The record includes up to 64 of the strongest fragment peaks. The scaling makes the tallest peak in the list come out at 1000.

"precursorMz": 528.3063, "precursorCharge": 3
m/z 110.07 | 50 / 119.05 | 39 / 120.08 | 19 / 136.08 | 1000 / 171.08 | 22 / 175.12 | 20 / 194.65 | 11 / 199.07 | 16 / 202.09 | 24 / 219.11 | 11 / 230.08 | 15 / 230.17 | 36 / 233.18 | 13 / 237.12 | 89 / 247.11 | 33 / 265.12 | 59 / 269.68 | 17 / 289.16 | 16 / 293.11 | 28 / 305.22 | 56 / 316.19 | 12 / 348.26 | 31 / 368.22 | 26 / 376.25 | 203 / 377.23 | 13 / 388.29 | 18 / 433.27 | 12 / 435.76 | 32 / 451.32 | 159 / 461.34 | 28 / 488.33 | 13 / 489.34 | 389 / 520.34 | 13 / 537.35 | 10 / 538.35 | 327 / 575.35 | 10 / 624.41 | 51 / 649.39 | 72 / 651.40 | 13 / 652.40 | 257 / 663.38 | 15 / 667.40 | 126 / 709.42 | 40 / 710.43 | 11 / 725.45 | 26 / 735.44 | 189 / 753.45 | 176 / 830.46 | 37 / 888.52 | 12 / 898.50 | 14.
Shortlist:
  [+304.2071]-ALYTYESK[+304.2071], near certain, 99%
Molecular formula: C61[13C]14H117N11[15N]4O21
Precursor error: +4.5 ppm
Explained intensity: 86%
Measured neutral mass: 1581.897 Da
Order not shown by the fragments: none
Identified fragments: 451.32 y_1; 538.35 y_2; 269.68 y_2^2; 667.40 y_3; 830.46 y_4; 376.25 b_1; 489.34 b_2; 652.40 b_3; 753.45 b_4; 520.34 y_2-18; 649.39 y_3-18; 735.44 b_4-18; 898.50 b_5-18; 348.26 a_1; 461.34 a_2; 624.41 a_3; 725.45 a_4; 237.12 int YT-28; 247.11 int YT-18; 265.12 int YT; 293.11 int YE; 136.08 imm. Y; 305.22 cleaved tag

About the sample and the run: The analysed material came from Homo sapiens. Proteins were proteolysed with trypsin. Method used for fragmentation: HCD.